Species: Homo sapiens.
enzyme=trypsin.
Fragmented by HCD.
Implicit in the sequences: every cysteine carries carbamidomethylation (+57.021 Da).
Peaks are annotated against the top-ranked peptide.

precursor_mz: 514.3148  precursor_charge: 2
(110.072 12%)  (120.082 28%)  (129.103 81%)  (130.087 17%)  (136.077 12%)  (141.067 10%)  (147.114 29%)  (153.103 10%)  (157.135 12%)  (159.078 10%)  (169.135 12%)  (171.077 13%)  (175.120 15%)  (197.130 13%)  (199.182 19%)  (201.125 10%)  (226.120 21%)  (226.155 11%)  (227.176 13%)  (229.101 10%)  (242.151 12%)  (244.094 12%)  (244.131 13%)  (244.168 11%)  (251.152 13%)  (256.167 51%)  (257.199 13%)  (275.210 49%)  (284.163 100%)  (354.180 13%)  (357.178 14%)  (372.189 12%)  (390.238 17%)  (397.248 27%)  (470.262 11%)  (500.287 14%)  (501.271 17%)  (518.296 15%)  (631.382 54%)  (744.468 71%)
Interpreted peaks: 284.163 = b3+; 129.103 = y1-H2O+; 744.468 = y6+; 631.382 = y5+; 256.167 = a3+; 275.210 = y2+; 147.114 = y1+; 397.248 = b4+; 199.182 = internal IL-CO; 501.271 = y4-NH3+; 390.238 = y3+; 130.087 = y1-NH3+; 518.296 = y4+; 357.178 = internal LQD; 500.287 = y4-H2O+; 244.131 = internal DK; 227.176 = internal IL; 257.199 = y2-H2O+; 171.077 = b2+; 242.151 = internal LQ; 372.189 = internal QDK; 244.094 = internal QD; 470.262 = internal LLQD
Hits:
1. [Acetyl]-GAILLQDKK, probability 99%
PTMs: acetylation on the N-terminus
Mass error: +7.5 ppm
Explained intensity: 75%
Bonds covered: 7 of 8
Organism: Homo sapiens